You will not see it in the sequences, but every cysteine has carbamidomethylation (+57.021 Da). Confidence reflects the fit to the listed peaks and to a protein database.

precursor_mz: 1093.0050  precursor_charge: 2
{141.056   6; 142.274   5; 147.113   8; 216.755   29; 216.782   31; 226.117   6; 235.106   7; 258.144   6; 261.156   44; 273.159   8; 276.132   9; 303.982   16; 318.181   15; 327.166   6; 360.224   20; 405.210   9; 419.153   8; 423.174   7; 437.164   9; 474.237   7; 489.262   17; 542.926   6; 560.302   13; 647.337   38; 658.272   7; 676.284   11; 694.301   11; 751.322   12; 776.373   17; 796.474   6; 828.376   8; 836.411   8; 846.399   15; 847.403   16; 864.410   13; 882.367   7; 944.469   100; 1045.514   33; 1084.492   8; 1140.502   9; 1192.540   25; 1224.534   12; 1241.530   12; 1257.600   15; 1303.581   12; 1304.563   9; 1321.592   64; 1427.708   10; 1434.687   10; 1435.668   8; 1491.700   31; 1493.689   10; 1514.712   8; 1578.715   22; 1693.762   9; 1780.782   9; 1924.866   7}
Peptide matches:
1. GLFSSDSGIEM[+15.9949]TPAESAEVNK 0.99
Chemical formula: C91H145N23O37S | Error: +2.8 ppm | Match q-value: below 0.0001 | Organism: Bos taurus | Measured neutral mass: 2183.995 Da
Fragment ions: 147.11: y1, 261.16: y2, 360.22: y3, 489.26: y4, 560.30: y5, 647.34: y6, 776.37: y7, 847.40: y8, 944.47: y9, 1045.51: y10, 1192.54: y11, 1321.59: y12, 1434.69: y13, 1491.70: y14, 1578.72: y15, 1693.76: y16, 1780.78: y17, 318.18: b3, 405.21: b4, 694.30: b7, 751.32: b8, 864.41: b9, 1140.50: b11, 1241.53: b12, 1924.87: b19, 1257.60: y12-64, 1303.58: y12-18, 1304.56: y12-17, 1427.71: y14-64, 474.24: b5-18, 676.28: b7-18, 846.40: b9-18, 836.41: a9, 1084.49: prec-17(2+), 235.11: int FS, 258.14: int SGI, 437.16: int FSSD

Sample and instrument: The sample originates from Bos taurus. Experimental condition: material: hypothalamic arcuate nucleus. Digestion enzyme: trypsin. MS/MS on Q Exactive HF, fragmentation by HCD.